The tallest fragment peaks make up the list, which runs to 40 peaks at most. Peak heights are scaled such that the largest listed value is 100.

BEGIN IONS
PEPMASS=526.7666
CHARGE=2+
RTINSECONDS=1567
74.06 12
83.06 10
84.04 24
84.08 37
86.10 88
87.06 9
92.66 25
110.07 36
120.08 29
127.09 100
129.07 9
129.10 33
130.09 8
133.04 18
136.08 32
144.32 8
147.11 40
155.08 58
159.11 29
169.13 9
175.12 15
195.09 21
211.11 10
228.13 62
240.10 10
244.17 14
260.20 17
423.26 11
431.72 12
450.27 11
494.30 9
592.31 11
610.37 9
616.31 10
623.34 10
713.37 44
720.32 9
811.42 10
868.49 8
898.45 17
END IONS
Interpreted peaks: T immonium (74.06); E-H2O immonium (84.04); K-NH3 immonium (84.08); L/I immonium (86.10); a2 (127.09); y1-H2O (129.10); y1-NH3 (130.09); Y immonium (136.08); y1 (147.11); b2 (155.08); y2 (260.20); y3 (423.26); y4 (494.30); y5 (623.34); y7 (811.42); y8 (898.45)
Matches:
1. GPSSTEAYIK | 0.99
Modified residues: none; Molecular formula: C46H73N11O17; Calculated monoisotopic mass: 1051.5186 Da; Share of listed intensity explained: 54%; From protein: Phosphoinositide phospholipase C (PLCD1, A0A671XDQ2); Species: Sparus aurata; Measured neutral mass: 1051.519 Da; Order taken from the database: G1-P2, S4-T5

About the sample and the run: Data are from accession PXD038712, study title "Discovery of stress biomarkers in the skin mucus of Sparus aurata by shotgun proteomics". Sample from Sparus aurata. Sample conditions: material: skin mucus; treatment: hypoxia. Digestion: trypsin. The mass spectrometer was Q Exactive.